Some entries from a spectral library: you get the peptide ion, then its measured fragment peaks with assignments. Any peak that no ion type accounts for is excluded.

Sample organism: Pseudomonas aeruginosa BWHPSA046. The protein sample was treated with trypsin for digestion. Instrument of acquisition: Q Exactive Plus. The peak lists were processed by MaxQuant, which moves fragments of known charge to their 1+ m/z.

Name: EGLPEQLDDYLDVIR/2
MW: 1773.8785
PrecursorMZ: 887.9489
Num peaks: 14
136.076 22 Y immonium
175.120 33 y1
187.072 14 b2
355.162 39 int PEQ
387.274 12 y3
502.301 11 y4
778.441 12 y6
879.428 10 parent-NH3++
893.466 10 y7
894.470 11 y7 iso1
1008.507 45 y8
1121.589 58 y9
1249.652 23 y10
1475.744 100 y12
Probability: 0.99